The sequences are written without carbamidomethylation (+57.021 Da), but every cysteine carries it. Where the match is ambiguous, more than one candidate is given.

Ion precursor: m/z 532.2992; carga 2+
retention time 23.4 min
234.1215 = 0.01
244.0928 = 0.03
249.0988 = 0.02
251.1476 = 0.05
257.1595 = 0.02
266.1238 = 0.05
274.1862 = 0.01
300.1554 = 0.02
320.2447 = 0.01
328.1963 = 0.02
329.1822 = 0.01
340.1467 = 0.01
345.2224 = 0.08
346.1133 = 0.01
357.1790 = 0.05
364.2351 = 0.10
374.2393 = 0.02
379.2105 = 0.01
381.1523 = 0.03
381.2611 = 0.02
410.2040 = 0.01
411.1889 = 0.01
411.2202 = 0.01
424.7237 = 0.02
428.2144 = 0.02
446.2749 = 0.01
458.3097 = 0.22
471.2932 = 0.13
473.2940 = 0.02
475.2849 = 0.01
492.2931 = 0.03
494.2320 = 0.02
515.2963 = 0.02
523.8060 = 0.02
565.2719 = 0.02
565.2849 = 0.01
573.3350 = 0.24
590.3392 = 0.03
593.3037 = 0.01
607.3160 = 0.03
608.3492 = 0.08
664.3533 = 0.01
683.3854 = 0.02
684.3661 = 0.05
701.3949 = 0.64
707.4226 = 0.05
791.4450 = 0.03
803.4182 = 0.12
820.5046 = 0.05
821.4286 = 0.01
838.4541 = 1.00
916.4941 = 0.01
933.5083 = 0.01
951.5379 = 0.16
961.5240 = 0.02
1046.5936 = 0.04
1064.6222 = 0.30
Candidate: DGAIVHPNLK
Estimated confidence: 90%
Other candidates: none close
PTMs: none; Precursor error: +1.6 ppm; Share of listed intensity explained: 11%; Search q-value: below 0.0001; Protein match: NAD(P) transhydrogenase subunit alpha part 1 (CCNA_03414, A0A0H3CC88); Taxon: Caulobacter vibrioides; Residues the ladder does not order: D1-G2, N8-K10
Identified fragments: 244.0928 is b3, 329.1822 is a4, 357.1790 is b4, 374.2393 is y3, 446.2749 is y8(2+), 471.2932 is y4, 593.3037 is b6, 608.3492 is y5, 707.4226 is y6, 820.5046 is y7
Probably mixed in: LLHQDLAVR (2+), giving 274.1862 is y2, 345.2224 is y3, 364.2351 is b3, 458.3097 is y4, 492.2931 is b4, 573.3350 is y5, 607.3160 is b5, 701.3949 is y6, 791.4450 is b7, 838.4541 is y7, 951.5379 is y8

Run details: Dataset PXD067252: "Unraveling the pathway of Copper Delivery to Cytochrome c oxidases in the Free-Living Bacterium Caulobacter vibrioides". Sample species: Caulobacter vibrioides NA1000. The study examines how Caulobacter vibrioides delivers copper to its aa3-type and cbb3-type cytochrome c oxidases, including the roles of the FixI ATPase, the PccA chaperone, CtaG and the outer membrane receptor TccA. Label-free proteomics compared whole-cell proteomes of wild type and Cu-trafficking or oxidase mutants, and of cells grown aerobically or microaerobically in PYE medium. The sample: strain: NA1000; material: whole cells. The peptides result from digestion with trypsin. Spectra were acquired on timsTOF Pro.